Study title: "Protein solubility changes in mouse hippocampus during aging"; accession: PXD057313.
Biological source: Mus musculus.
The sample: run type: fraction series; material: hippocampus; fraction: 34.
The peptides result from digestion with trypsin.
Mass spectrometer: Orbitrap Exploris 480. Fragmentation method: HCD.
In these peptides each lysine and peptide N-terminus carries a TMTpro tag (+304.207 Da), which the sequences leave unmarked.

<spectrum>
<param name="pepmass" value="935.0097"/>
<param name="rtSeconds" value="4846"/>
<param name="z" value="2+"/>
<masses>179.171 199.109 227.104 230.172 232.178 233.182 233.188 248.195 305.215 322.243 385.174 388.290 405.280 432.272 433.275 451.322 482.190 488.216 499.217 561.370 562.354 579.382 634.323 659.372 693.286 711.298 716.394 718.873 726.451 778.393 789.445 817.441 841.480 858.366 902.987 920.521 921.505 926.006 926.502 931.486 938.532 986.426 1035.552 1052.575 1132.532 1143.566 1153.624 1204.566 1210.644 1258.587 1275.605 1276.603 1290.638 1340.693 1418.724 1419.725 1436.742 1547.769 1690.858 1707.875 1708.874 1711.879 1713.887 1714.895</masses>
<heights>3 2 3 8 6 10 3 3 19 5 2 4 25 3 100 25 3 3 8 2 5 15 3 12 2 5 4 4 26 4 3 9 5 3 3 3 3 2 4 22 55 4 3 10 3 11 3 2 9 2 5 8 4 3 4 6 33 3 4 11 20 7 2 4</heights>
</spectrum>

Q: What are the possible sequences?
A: QPEGTNPDFQK
Match confidence: firm

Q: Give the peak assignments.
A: 451.322 [y1], 579.382 [y2], 726.451 [y3], 841.480 [y4], 938.532 [y5], 1052.575 [y6], 1153.624 [y7], 1210.644 [y8], 1436.742 [y10], 718.873 [y10^2+], 433.275 [b1], 659.372 [b3], 716.394 [b4], 817.441 [b5], 931.486 [b6], 1143.566 [b8], 1290.638 [b9], 561.370 [y2-H2O], 562.354 [y2-NH3], 920.521 [y5-H2O], 921.505 [y5-NH3], 1035.552 [y6-NH3], 1418.724 [y10-H2O], 1419.725 [y10-NH3], 405.280 [a1], 789.445 [a5], 926.006 [parent-H2O^2+], 926.502 [parent-NH3^2+], 199.109 [int(PE-CO)], 227.104 [int(PE)], 385.174 [int(PEGT)], 488.216 [int(PDFQ)], 499.217 [int(PEGTN)], 305.215 [tag ion]

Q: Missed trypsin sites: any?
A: No.

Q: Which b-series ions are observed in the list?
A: b1, b3, b4, b5, b6, b8 and b9.

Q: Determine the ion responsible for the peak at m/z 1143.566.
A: Identity of m/z 1143.566: b8 - the first 8 residues (QPEGTNPD), charge 1+.

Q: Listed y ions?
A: y1, y2, y3, y4, y5, y6, y7, y8 and y10.